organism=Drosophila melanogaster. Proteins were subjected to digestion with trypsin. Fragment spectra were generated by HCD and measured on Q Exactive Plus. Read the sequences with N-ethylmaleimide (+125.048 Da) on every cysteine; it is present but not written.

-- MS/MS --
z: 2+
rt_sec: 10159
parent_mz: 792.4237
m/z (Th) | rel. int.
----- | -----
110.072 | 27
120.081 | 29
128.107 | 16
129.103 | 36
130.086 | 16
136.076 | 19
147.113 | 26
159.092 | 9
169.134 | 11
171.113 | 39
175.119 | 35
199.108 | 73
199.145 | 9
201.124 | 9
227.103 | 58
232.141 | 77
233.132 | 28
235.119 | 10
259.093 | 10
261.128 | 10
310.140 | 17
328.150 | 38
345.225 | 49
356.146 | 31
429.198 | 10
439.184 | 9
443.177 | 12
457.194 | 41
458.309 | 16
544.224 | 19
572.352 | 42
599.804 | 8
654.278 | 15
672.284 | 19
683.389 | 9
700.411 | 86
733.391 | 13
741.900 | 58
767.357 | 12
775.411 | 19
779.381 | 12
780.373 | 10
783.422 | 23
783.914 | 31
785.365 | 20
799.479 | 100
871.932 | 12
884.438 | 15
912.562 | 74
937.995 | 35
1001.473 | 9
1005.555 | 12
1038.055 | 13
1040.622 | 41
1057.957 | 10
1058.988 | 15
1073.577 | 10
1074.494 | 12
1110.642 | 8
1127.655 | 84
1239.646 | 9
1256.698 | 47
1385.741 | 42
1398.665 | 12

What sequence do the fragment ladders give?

Precursor at m/z 792.4237 and 2+, hence neutral mass 1582.833 Da.

y series (read from the C-terminus; start 19.018, water plus a proton):
y1 175.119: +156.101 = R
y2 232.141: +57.022 = G
y3 345.225: +113.084 = L/I
y4 458.309: +113.084 = L/I
y5 572.352: +114.043 = N
y6 700.411: +128.059 = Q
y7 799.479: +99.068 = V
y8 912.562: +113.083 = L/I
y9 1040.622: +128.060 = Q
y10 1127.655: +87.033 = S
y11 1256.698: +129.043 = E
y12 1385.741: +129.043 = E
What is left from the last y ion to MH+: 198.10 = maybe P + T; order not shown

The b-ion series, read from the N-terminus, with a start of 1.007 (one proton):
b2 199.108: +198.101 = maybe P + T; order not shown
b3 328.150: +129.042 = E
b4 457.194: +129.044 = E
b5 544.224: +87.030 = S
b6 672.284: +128.060 = Q
b7 785.365: +113.081 = L/I
b8 884.438: +99.073 = V

Combined: [198.101]EESQLVQNLLGR. These steps give only the mass of each gap. Mass does not tell L from I, so L stands for either.

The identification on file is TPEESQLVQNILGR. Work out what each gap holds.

198.101 = TP (calculated 198.100)
Its calculated mass is 1582.831 Da, and the precursor gives 1582.833.

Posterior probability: 99%
Labelled peaks: a2+ 171.113, y1+ 175.119, b2+ 199.108, PE internal 227.103, y2+ 232.141, EE internal 259.093, b3-H2O+ 310.140, b3+ 328.150, y3+ 345.225, PEE internal 356.146, a4+ 429.198, b4-H2O+ 439.184, PEES internal 443.177, b4+ 457.194, y4+ 458.309, b5+ 544.224, y5+ 572.352, b6-H2O+ 654.278, b6+ 672.284, y6-NH3+ 683.389, y6+ 700.411, y13-NH3++ 733.391, y13++ 741.900, b7-H2O+ 767.357, prec-H2O++ 783.422, prec-NH3++ 783.914, b7+ 785.365, y7+ 799.479, b8+ 884.438, y8+ 912.562, y9+ 1040.622, y10+ 1127.655, y11+ 1256.698, y12+ 1385.741